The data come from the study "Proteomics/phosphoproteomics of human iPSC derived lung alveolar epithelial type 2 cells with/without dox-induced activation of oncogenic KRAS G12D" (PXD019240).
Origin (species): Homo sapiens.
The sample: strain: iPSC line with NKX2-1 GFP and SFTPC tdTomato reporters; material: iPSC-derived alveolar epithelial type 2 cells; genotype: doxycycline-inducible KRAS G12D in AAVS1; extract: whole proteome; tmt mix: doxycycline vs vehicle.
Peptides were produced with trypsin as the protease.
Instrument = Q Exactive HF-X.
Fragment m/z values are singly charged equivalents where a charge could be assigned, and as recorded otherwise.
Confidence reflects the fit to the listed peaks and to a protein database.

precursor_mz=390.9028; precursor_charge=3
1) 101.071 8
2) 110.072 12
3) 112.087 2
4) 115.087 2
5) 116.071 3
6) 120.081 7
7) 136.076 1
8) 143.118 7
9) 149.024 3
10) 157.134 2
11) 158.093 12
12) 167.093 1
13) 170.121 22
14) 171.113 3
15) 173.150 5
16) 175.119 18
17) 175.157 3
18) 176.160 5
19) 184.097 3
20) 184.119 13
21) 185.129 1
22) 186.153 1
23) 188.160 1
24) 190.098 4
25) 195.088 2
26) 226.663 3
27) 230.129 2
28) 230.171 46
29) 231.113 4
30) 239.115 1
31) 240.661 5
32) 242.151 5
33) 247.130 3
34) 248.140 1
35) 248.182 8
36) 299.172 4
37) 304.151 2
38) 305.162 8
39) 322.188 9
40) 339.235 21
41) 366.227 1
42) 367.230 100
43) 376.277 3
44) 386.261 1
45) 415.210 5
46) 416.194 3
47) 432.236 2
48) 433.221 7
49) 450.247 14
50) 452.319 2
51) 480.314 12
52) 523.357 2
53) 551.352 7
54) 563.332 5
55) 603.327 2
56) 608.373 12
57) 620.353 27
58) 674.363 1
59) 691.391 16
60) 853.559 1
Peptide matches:
- [TMT6plex]-HLAGLQFR, probability 0.99
Modifications: a TMT 6/10/11-plex tag on the N-terminus
Molecular formula: C51[13C]4H88N15[15N]O12
Precursor mass error: -0.6 ppm
Residues the ladder does not order: none
Fragment assignments:
1) 101.071 8 [imm Q]
2) 110.072 12 [imm H]
3) 112.087 2 [imm R-17]
4) 115.087 2 [unassigned]
5) 116.071 3 [unassigned]
6) 120.081 7 [imm F]
7) 136.076 1 [unassigned]
8) 143.118 7 [GL-28 internal]
9) 149.024 3 [unassigned]
10) 157.134 2 [LA-28 internal]
11) 158.093 12 [y1-17]
12) 167.093 1 [unassigned]
13) 170.121 22 [unassigned]
14) 171.113 3 [GL internal]
15) 173.150 5 [unassigned]
16) 175.119 18 [y1]
17) 175.157 3 [unassigned]
18) 176.160 5 [unassigned]
19) 184.097 3 [unassigned]
20) 184.119 13 [b1^2]
21) 185.129 1 [LA internal]
22) 186.153 1 [unassigned]
23) 188.160 1 [unassigned]
24) 190.098 4 [unassigned]
25) 195.088 2 [unassigned]
26) 226.663 3 [unassigned]
27) 230.129 2 [unassigned]
28) 230.171 46 [intact tag]
29) 231.113 4 [unassigned]
30) 239.115 1 [unassigned]
31) 240.661 5 [b2^2]
32) 242.151 5 [LQ internal]
33) 247.130 3 [unassigned]
34) 248.140 1 [unassigned]
35) 248.182 8 [unassigned]
36) 299.172 4 [GLQ internal]
37) 304.151 2 [unassigned]
38) 305.162 8 [y2-17]
39) 322.188 9 [y2]
40) 339.235 21 [a1]
41) 366.227 1 [unassigned]
42) 367.230 100 [b1]
43) 376.277 3 [unassigned]
44) 386.261 1 [unassigned]
45) 415.210 5 [unassigned]
46) 416.194 3 [unassigned]
47) 432.236 2 [y3-18]
48) 433.221 7 [y3-17]
49) 450.247 14 [y3]
50) 452.319 2 [a2]
51) 480.314 12 [b2]
52) 523.357 2 [a3]
53) 551.352 7 [b3]
54) 563.332 5 [y4]
55) 603.327 2 [y5-17]
56) 608.373 12 [b4]
57) 620.353 27 [y5]
58) 674.363 1 [y6-17]
59) 691.391 16 [y6]
60) 853.559 1 [unassigned]